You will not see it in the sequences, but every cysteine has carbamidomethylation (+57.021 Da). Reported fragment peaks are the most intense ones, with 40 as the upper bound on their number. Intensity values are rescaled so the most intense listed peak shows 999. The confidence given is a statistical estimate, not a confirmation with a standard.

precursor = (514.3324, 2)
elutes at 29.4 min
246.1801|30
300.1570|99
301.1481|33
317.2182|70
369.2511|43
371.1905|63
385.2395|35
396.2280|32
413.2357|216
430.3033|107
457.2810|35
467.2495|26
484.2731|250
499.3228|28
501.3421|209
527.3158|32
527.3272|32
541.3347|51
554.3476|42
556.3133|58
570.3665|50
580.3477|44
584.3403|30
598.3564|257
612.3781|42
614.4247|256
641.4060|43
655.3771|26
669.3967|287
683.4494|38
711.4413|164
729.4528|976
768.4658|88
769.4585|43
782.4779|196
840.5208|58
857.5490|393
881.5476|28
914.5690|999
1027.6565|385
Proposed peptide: IGKDIALAVK
Chance of being right: 99%
Formula: C47H86N12O13
Bond coverage: 9 of 9
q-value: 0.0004
Residues the ladder does not order: none
Fragment assignments:
y9: 914.57
y7: 729.45
y8: 857.55
parent: 1027.66
b6: 598.36
y6: 614.42
y5: 501.34
b8: 782.48
b7: 711.44
y4: 430.30
internal DIA: 300.16
y3: 317.22
y8-NH3: 840.52
b6-H2O: 580.35
internal IALA: 369.25
a7: 683.45
b5: 527.32
b4-H2O: 396.23
y2: 246.18
a5: 499.32
b9: 881.55

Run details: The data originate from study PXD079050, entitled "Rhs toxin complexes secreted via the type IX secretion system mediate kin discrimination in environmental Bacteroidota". The sample under study is from Chryseobacterium nematophagum. Sample conditions: material: culture supernatant (secreted proteins); time: overnight culture; extract: TCA precipitation. The peptides come from proteins digested with trypsin. What were the spectra measured on? timsTOF HT.